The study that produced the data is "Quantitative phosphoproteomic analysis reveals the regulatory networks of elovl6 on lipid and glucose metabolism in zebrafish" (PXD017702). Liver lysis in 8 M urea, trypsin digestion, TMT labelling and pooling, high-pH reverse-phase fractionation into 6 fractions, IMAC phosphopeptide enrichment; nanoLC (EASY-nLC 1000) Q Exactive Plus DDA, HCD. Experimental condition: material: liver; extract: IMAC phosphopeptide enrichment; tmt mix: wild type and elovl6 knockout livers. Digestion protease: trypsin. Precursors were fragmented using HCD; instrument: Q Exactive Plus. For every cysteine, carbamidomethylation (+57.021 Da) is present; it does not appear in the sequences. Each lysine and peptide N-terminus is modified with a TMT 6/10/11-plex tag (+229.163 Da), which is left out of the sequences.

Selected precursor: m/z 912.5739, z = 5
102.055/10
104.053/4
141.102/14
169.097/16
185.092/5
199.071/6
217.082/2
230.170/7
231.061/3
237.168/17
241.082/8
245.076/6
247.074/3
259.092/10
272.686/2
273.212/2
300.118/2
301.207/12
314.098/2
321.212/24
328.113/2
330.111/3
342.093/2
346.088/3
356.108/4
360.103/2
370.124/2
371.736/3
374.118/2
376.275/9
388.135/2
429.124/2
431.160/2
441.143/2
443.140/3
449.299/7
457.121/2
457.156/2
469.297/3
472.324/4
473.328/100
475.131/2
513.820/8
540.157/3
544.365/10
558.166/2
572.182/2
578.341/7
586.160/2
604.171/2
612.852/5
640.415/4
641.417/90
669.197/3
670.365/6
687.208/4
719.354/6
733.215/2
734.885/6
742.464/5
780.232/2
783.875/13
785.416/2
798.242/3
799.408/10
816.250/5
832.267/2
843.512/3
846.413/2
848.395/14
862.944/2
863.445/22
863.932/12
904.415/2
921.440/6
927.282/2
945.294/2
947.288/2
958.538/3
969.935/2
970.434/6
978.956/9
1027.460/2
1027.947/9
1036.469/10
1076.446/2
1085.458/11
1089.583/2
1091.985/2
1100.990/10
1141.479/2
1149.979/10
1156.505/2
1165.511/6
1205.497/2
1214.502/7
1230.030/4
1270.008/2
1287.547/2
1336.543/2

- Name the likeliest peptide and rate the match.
  APAAKEES[Phospho]DEEEDDDEEEDDS[Phospho]EEEEMDTTPAPK
Estimated confidence: 99%

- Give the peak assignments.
  y1 at 376.275, y2 at 473.328, y2^2 at 237.168, y3 at 544.365, y3^2 at 272.686, y4 at 641.417, y4^2 at 321.212, y5 at 742.464, y5^2 at 371.736, y6 at 843.512, y7 at 958.538, y8 at 1089.583, b1 at 301.207, b3 at 469.297, b5^2 at 449.299, b6^2 at 513.820, b7^2 at 578.341, b9^2 at 719.354, b10^2 at 783.875, b11^2 at 848.395, b13^2 at 970.434, b14^2 at 1027.947, b15^2 at 1085.458, b16^2 at 1149.979, b17^2 at 1214.502, b19^2 at 1336.543, b8-H3PO4^2 at 612.852, b9-H3PO4^2 at 670.365, b10-H3PO4^2 at 734.885, b11-H3PO4^2 at 799.408, b12-H3PO4^2 at 863.932, b13-H3PO4^2 at 921.440, b14-H3PO4^2 at 978.956, b15-H3PO4^2 at 1036.469, b15-H2O^2 at 1076.446, b16-H3PO4^2 at 1100.990, b17-H3PO4^2 at 1165.511, b17-H2O^2 at 1205.497, b18-H3PO4^2 at 1230.030, b18-H2O^2 at 1270.008, b19-H3PO4^2 at 1287.547, a1 at 273.212, int(PA-CO) at 141.102, int(PA) at 169.097, int(DT-H2O) at 199.071, int(DT) at 217.082, int(DD) at 231.061, int(EE-H2O) at 241.082, int(DE) at 245.076, int(MD) at 247.074, int(EE) at 259.092, int(EDD-H2O) at 342.093, int(DDD) at 346.088, int(DEE-H2O) at 356.108, int(EDD) at 360.103, int(EEE-H2O) at 370.124, int(DEE) at 374.118, int(EEE) at 388.135, int(EDDD) at 475.131, E immonium at 102.055, M immonium at 104.053, whole tag at 230.170